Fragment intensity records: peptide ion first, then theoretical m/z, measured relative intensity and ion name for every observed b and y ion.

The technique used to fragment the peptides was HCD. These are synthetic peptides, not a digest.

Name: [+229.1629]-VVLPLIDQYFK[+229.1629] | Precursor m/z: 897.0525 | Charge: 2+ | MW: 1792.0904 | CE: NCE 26
> 329.239 35 [b1]
> 376.276 13 [y1]
> 428.307 37 [b2]
> 523.344 10 [y2]
> 541.391 100 [b3]
> 626.861 6 [y8²⁺]
> 638.444 2 [b4]
> 683.403 3 [y9²⁺]
> 686.407 6 [y3]
> 751.528 7 [b5]
> 814.466 29 [y4]
> 864.612 10 [b6]
> 929.493 13 [y5]
> 979.639 23 [b7]
> 1042.577 6 [y6]
> 1107.698 3 [b8]
> 1155.661 2 [y7]
> 1252.714 67 [y8]
> 1270.761 4 [b9]
> 1365.798 17 [y9]
> 1417.829 4 [b10]
> 1464.866 16 [y10]
END

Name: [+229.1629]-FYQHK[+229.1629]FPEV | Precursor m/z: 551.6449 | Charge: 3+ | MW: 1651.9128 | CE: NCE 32
> 118.086 2 [y1]
> 247.129 3 [y2]
> 344.182 56 [y3]
> 377.239 6 [b1]
> 403.213 27 [b4²⁺]
> 491.250 17 [y4]
> 493.287 6 [y6²⁺]
> 540.302 10 [b2]
> 557.316 8 [y7²⁺]
> 581.842 100 [b5²⁺]
> 655.377 94 [b6²⁺]
> 668.361 36 [b3]
> 768.424 3 [b8²⁺]
> 805.419 5 [b4]
> 848.508 12 [y5]
END

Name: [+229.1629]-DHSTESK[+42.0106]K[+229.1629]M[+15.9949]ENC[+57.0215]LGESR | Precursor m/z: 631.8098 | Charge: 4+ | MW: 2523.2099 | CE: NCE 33
> 175.119 12 [y1]
> 241.632 17 [b2²⁺]
> 262.151 42 [y2]
> 285.148 17 [b3²⁺]
> 335.672 12 [b4²⁺]
> 391.194 23 [y3]
> 400.193 35 [b5²⁺]
> 443.709 15 [b6²⁺]
> 448.215 100 [y4]
> 471.929 62 [b8³⁺]
> 482.256 42 [b2]
> 520.941 24 [b9³⁺]
> 561.299 45 [y5]
> 563.955 32 [b10³⁺]
> 601.970 51 [b11³⁺]
> 707.391 24 [b8²⁺]
> 721.330 41 [y6]
> 734.858 28 [y10²⁺]
> 835.373 35 [y7]
> 863.427 35 [y12²⁺]
> 902.451 16 [b11²⁺]
> 927.948 26 [y13²⁺]
> 964.415 20 [y8]
> 978.472 15 [y14²⁺]
END

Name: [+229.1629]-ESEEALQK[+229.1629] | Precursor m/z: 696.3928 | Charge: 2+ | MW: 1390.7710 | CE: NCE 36
> 359.213 100 [b1]
> 376.276 92 [y1]
> 446.245 35 [b2]
> 504.334 84 [y2]
> 575.287 53 [b3]
> 617.418 61 [y3]
> 688.456 75 [y4]
> 704.330 86 [b4]
> 775.367 96 [b5]
> 817.498 49 [y5]
> 888.451 94 [b6]
> 946.541 18 [y6]
> 1016.510 82 [b7]
> 1033.573 87 [y7]
END

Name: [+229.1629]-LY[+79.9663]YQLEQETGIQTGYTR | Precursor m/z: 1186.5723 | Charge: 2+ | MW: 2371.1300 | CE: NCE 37
> 175.119 44 [y1]
> 276.167 14 [y2]
> 343.254 100 [b1]
> 496.251 35 [y4]
> 586.284 72 [b2]
> 597.299 41 [y5]
> 725.358 27 [y6]
> 749.347 33 [b3]
> 877.406 81 [b4]
> 895.463 37 [y8]
> 990.490 39 [b5]
> 996.511 58 [y9]
> 1119.532 41 [b6]
> 1125.553 23 [y10]
> 1247.591 22 [b7]
> 1253.612 43 [y11]
> 1376.634 16 [b8]
> 1382.655 38 [y12]
> 1495.739 32 [y13]
> 1623.797 14 [y14]
> 1786.861 22 [y15]
END

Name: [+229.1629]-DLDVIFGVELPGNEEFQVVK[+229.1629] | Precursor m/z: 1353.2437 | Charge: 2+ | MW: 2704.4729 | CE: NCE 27
> 376.276 50 [y1]
> 475.344 17 [y2]
> 573.308 50 [b3]
> 672.377 33 [b4]
> 785.461 67 [b5]
> 932.529 50 [b6]
> 989.551 17 [b7]
> 1088.619 50 [b8]
> 1217.661 50 [b9]
> 1330.746 100 [b10]
> 1375.742 100 [y10]
> 1488.826 17 [y11]
END

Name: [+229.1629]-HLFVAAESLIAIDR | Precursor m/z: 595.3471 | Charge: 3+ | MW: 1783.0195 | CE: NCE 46
> 175.119 100 [y1]
> 240.660 6 [b2²⁺]
> 290.146 6 [y2]
> 314.194 28 [b3²⁺]
> 363.729 20 [b4²⁺]
> 367.229 66 [b1]
> 399.247 10 [b5²⁺]
> 403.230 9 [y3]
> 474.267 20 [y4]
> 480.313 69 [b2]
> 587.351 20 [y5]
> 627.382 56 [b3]
> 700.435 7 [y6]
> 726.450 15 [b4]
> 787.467 13 [y7]
> 797.487 7 [b5]
> 868.524 4 [b6]
> 916.510 3 [y8]
> 987.547 3 [y9]
> 1058.584 5 [y10]
END

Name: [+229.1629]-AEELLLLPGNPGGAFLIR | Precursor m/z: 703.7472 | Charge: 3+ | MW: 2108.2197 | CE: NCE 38
> 175.119 11 [y1]
> 288.203 3 [y2]
> 301.207 3 [b1]
> 401.287 3 [y3]
> 415.748 10 [y8²⁺]
> 430.250 4 [b2]
> 548.355 5 [y4]
> 549.806 5 [y11²⁺]
> 559.292 28 [b3]
> 619.393 2 [y5]
> 672.377 71 [b4]
> 676.414 9 [y6]
> 733.436 14 [y7]
> 785.461 100 [b5]
> 830.488 48 [y8]
> 898.545 49 [b6]
> 944.531 5 [y9]
> 1001.553 11 [y10]
> 1011.629 8 [b7]
> 1098.605 51 [y11]
> 1211.690 2 [y12]
END

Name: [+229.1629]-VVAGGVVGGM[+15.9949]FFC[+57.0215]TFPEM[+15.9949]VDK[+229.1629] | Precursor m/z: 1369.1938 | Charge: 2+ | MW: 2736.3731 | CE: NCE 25
> 329.239 18 [b1]
> 376.276 90 [y1]
> 428.307 22 [b2]
> 491.303 16 [y2]
> 499.344 29 [b3]
> 556.366 10 [b4]
> 590.371 8 [y3]
> 613.387 8 [b5]
> 712.456 47 [b6]
> 737.406 13 [y4]
> 811.524 83 [b7]
> 868.545 20 [b8]
> 925.567 8 [b9]
> 963.502 100 [y6]
> 1072.602 14 [b10]
> 1110.570 20 [y7]
> 1120.025 5 [y18²⁺]
> 1155.544 5 [y19²⁺]
> 1205.078 13 [y20²⁺]
> 1211.618 18 [y8]
> 1219.671 12 [b11]
> 1366.739 18 [b12]
> 1518.717 12 [y10]
> 1526.770 5 [b13]
> 1627.817 5 [b14]
> 1665.785 6 [y11]
> 1774.886 21 [b15]
> 1926.864 11 [y14]
END

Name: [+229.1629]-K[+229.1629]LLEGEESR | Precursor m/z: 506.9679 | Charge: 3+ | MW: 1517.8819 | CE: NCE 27
> 175.119 5 [y1]
> 262.151 58 [y2]
> 294.218 5 [b1²⁺]
> 350.760 7 [b2²⁺]
> 391.194 6 [y3]
> 407.302 10 [b3²⁺]
> 471.823 15 [b4²⁺]
> 500.334 3 [b5²⁺]
> 564.855 19 [b6²⁺]
> 577.258 8 [y5]
> 629.376 100 [b7²⁺]
> 672.892 9 [b8²⁺]
> 706.300 5 [y6]
> 819.384 2 [y7]
> 932.468 2 [y8]
END